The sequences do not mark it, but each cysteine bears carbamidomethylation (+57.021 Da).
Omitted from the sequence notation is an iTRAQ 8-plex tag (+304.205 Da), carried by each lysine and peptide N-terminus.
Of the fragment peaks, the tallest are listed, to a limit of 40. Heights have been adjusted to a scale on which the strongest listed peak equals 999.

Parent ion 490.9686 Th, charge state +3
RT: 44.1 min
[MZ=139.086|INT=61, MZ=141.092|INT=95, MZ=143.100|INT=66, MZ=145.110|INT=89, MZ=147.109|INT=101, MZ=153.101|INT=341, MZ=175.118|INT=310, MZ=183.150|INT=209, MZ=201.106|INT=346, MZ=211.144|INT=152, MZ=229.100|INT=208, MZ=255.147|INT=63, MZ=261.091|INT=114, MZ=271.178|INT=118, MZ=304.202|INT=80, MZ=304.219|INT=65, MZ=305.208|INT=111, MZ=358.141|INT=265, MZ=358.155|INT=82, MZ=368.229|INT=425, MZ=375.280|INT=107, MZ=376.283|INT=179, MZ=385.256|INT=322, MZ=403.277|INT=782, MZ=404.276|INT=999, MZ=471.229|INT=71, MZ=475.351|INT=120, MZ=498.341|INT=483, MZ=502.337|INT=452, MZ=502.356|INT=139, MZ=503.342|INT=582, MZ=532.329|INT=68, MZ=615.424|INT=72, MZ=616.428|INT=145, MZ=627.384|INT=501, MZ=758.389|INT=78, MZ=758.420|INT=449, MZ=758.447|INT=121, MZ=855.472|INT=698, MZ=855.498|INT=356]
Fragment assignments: y1 +R at 175.118 | y3 +PI at 385.256 | y4 +L at 498.341 | y5 +E at 627.384 | y6 +M at 758.420 | y7 +P at 855.472 | b1 +V at 404.276 | b2 +V at 503.342 | b3 +L at 616.428 | y2-17 at 271.178 | y3-17 at 368.229 | a1 at 376.283 | a2 at 475.351 | internal-LP-28 at 183.150 | internal-PM-28 at 201.106 | internal-LP at 211.144 | internal-PM at 229.100 | internal-ME at 261.091 | internal-PME at 358.141 | internal-LPME at 471.229
Likeliest peptide: VVLPMELPIR (firm)
PTMs: only the fixed ones
Elemental formula: C61[13C]7H119N16[15N]O16S
Mass error: -7.3 ppm
Intensity explained: 67%
Backbone bonds with an ion: 8 of 9
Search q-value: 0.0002
Observed mass: 1469.884 Da
Residues the ladder does not order: P8-I9

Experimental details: Sample: Mus musculus. The sample: material: cultured fibroblast cells; time: 24 h treatment; medium: DMEM with 10% fetal bovine serum; mixed in run: normal NIH-3T3 and Ras-transformed NIH-3T3 cells treated with vehicle (DMSO), geldanamycin, PU-H71 or pochoxime A. Protein digestion was performed with trypsin. Instrument used: TripleTOF 5600.